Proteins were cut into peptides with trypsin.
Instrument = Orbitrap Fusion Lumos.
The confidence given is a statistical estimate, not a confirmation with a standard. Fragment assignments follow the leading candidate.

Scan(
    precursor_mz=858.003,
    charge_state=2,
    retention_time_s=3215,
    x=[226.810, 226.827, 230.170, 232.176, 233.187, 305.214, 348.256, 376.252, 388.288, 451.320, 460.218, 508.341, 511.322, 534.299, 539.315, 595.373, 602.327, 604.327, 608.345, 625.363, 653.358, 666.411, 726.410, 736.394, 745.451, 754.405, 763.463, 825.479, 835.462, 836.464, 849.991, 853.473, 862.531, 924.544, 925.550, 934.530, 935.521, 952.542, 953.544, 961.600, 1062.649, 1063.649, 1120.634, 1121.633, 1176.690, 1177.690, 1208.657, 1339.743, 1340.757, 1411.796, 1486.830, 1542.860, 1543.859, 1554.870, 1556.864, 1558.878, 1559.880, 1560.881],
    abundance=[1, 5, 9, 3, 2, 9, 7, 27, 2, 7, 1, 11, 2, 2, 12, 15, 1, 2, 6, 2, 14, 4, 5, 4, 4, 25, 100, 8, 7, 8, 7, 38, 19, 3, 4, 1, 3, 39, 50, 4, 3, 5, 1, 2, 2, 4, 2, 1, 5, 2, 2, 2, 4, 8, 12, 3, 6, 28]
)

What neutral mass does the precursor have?
1713.991 Da, found by subtracting 1.00728 from the m/z and multiplying the difference by 2.

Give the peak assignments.
451.320 y1; 508.341 y2; 595.373 y3; 666.411 y4; 763.463 y5; 862.531 y6; 961.600 y7; 1062.649 y8; 1176.690 y9; 1339.743 y10; 376.252 b1; 539.315 b2; 653.358 b3; 754.405 b4; 853.473 b5; 952.542 b6; 1120.634 b8; 745.451 y5-H2O; 736.394 b4-H2O; 835.462 b5-H2O; 934.530 b6-H2O; 935.521 b6-NH3; 348.256 a1; 511.322 a2; 625.363 a3; 726.410 a4; 825.479 a5; 924.544 a6; 305.214 tag ion; 836.464 b5-H2O 13C

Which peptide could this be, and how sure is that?
[+304.2071]-AYNTVVPASGK[+304.2071]
Assignment confidence: almost certain, 99%

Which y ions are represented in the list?
y1, y2, y3, y4, y5, y6, y7, y8, y9 and y10.

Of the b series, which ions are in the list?
b1, b2, b3, b4, b5, b6 and b8.

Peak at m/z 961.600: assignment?
m/z 961.600 is y7: the last 7 residues (VVPASGK), charge 1+.